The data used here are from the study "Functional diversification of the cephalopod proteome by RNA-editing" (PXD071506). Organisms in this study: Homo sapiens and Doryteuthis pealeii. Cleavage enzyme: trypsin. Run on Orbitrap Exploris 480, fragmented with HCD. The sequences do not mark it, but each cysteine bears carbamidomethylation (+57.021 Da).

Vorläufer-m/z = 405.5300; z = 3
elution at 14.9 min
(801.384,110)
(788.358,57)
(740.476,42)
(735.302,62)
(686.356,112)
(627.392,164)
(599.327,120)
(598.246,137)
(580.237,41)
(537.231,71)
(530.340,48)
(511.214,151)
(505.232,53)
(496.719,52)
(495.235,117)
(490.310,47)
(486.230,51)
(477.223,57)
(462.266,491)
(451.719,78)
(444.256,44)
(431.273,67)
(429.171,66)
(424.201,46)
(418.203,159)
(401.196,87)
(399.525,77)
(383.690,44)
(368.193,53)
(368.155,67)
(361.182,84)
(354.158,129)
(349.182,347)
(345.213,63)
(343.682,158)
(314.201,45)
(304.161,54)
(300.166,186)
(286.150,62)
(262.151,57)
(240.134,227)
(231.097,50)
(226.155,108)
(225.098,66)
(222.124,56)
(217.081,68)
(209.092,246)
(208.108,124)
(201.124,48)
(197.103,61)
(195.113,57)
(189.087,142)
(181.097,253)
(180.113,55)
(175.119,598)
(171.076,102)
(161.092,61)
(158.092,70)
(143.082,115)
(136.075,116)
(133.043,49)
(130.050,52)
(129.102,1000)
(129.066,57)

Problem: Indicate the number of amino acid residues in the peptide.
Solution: It has 11 residues.

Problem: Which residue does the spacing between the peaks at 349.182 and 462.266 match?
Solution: The gap comes to 113.084. The residue that fits is leucine or isoleucine (L/I), residue mass 113.084.

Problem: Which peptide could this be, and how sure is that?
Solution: QPSTDSHISSR - near certain

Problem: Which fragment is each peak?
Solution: 158.092 y1-NH3; 161.092 ST-CO internal; 171.076 ST-H2O internal; 175.119 y1; 189.087 ST internal; 197.103 SH-CO internal; 201.124 IS internal; 208.108 b2-H2O; 209.092 b2-NH3; 217.081 TD internal; 225.098 SH internal; 262.151 y2; 300.166 y5 2+; 343.682 y6 2+; 349.182 y3; 368.155 b7-H2O 2+; 399.525 precursor-H2O 3+; 401.196 y7 2+; 444.256 y4-H2O; 451.719 y8 2+; 462.266 y4; 477.223 b9 2+; 486.230 y9-H2O 2+; 495.235 y9 2+; 511.214 b5-H2O; 598.246 b6-H2O; 599.327 y5; 686.356 y6; 735.302 b7-H2O; 801.384 y7

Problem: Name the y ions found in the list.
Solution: y1, y2, y3, y4, y5, y6, y7, y8 and y9.

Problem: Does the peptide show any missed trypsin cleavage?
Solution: None.

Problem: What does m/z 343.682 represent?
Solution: What appears at m/z 343.682 is y6 2+, namely the last 6 residues (SHISSR), charge 2+.